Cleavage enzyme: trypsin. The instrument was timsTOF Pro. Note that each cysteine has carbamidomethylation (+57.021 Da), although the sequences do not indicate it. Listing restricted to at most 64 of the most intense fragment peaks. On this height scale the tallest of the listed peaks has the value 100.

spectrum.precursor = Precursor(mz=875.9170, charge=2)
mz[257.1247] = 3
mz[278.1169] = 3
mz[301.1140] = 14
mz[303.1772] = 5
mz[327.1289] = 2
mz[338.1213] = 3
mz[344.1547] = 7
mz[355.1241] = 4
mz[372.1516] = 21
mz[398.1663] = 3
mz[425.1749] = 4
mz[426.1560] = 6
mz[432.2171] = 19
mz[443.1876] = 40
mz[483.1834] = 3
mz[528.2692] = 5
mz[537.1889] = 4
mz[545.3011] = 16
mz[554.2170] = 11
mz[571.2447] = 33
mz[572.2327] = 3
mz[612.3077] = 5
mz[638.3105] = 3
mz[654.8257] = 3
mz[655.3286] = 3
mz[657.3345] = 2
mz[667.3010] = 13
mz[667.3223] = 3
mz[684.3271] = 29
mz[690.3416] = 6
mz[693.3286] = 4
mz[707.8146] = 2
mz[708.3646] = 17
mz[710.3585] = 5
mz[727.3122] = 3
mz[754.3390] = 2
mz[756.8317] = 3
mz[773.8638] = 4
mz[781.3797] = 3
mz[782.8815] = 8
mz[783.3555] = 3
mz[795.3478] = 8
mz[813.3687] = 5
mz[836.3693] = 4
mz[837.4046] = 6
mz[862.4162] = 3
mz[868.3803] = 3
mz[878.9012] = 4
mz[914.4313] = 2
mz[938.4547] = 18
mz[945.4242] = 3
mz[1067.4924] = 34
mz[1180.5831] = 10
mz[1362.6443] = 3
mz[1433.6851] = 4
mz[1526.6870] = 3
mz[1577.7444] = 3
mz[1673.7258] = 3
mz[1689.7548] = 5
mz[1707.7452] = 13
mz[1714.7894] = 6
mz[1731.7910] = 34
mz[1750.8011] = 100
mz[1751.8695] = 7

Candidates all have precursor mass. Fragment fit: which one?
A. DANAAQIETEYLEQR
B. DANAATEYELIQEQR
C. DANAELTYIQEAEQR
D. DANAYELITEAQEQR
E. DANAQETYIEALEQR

Candidate A: DANAAQIETEYLEQR.

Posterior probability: 99%
Explained peaks: 257.12 is int. ANA | 301.11 is b3 | 303.18 is y2 | 344.15 is a4 | 355.12 is b4-17 | 372.15 is b4 | 425.17 is b5-18 | 426.16 is b5-17 | 432.22 is y3 | 443.19 is b5 | 528.27 is y4-17 | 545.30 is y4 | 554.22 is b6-17 | 571.24 is b6 | 654.83 is y10^2 | 655.33 is y10^2 13C | 667.30 is b7-17 | 684.33 is b7 | 690.34 is y11^2 | 708.36 is y5 | 773.86 is y13-18^2 | 782.88 is y13^2 | 795.35 is b8-18 | 813.37 is b8 | 837.40 is y6 | 914.43 is b9 | 938.45 is y7 | 1067.49 is y8 | 1180.58 is y9 | 1362.64 is y11-17 | 1433.69 is y12-17